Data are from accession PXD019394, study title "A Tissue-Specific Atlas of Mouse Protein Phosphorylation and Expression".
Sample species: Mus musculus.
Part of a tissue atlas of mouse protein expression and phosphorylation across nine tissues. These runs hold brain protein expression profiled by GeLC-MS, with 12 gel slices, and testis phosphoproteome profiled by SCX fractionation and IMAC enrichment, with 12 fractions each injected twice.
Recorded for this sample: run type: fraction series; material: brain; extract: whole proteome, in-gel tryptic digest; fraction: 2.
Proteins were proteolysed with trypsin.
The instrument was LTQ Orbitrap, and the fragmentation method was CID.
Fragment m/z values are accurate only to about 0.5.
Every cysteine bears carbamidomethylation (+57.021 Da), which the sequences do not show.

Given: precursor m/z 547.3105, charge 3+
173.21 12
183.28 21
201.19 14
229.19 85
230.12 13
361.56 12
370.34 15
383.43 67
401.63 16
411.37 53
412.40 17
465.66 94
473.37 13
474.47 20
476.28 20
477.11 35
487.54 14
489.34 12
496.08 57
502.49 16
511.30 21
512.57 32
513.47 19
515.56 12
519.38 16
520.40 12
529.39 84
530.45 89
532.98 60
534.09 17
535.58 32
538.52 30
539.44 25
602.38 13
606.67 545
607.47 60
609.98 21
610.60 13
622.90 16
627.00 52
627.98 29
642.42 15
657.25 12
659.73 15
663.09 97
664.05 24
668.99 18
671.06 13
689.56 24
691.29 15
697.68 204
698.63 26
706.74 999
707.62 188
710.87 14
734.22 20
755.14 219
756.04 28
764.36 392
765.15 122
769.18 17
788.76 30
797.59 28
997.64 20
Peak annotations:
- y9++, 476.28
- y10++, 532.98
- y11++, 606.67
- y12++, 663.09
- y13++, 706.74
- y14++, 764.36
- b2+, 229.19
- b6+, 689.56
- y13-H2O++, 697.68
- y14-H2O++, 755.14
- b4-H2O+, 411.37
- y13-H2O+++ or y13-NH3+++, 465.66
- b4-H2O+ iso1, 412.40
Interpretation: IDSIFIVLEAGIGHR [99%]
Monoisotopic mass: 1638.9093 Da
Precursor error: +0.2 ppm
Backbone bonds with an ion: 6 of 14
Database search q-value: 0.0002
Protein: Intermembrane lipid transfer protein VPS13A (Vps13a, Q5H8C4)
Protein positions: 1719-1733
Organism: Mus musculus
Neutral mass: 1638.910 Da
Order not fixed by the main ion series: V7-R15